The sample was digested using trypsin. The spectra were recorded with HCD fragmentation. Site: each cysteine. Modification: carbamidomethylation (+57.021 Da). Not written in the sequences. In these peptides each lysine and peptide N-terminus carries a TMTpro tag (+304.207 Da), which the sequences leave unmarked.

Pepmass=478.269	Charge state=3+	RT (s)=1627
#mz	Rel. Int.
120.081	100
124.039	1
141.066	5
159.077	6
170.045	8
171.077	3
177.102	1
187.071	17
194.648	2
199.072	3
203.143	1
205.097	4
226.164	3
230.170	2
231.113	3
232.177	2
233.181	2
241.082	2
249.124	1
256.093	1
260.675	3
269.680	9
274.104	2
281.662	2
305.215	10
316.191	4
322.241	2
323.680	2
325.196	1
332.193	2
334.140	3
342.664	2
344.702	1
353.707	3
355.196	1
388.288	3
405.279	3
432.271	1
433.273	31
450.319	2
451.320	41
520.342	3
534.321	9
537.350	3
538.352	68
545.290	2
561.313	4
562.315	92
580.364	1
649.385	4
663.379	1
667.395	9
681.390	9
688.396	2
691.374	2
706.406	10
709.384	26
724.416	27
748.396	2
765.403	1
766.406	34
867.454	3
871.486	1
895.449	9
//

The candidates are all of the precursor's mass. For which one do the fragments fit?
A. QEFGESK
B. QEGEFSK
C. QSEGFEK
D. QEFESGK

QEFGESK, choice A. Number of matched b and y ions: 12 for A, 8 for B, 4 for C and 7 for D.

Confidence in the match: confident
Peak identities:
120.081 → immonium F
562.315 → b2
538.352 → y2
451.320 → y1
766.406 → b4
433.273 → b1
724.416 → y4
709.384 → b3
187.071 → internal GE
305.215 → intact tag
706.406 → y4-18
534.321 → a2
667.395 → y3
269.680 → y2^2
895.449 → b5
681.390 → a3
159.077 → internal GE-28
649.385 → y3-18
205.097 → internal FG
405.279 → a1
226.164 → y1^2
260.675 → y2-18^2
353.707 → y4-18^2
334.140 → internal EFG
520.342 → y2-18
867.454 → a5
748.396 → b4-18
545.290 → b2-17
691.374 → b3-18
274.104 → internal GES
325.196 → y3-18^2
177.102 → internal FG-28
871.486 → y5
256.093 → internal GES-18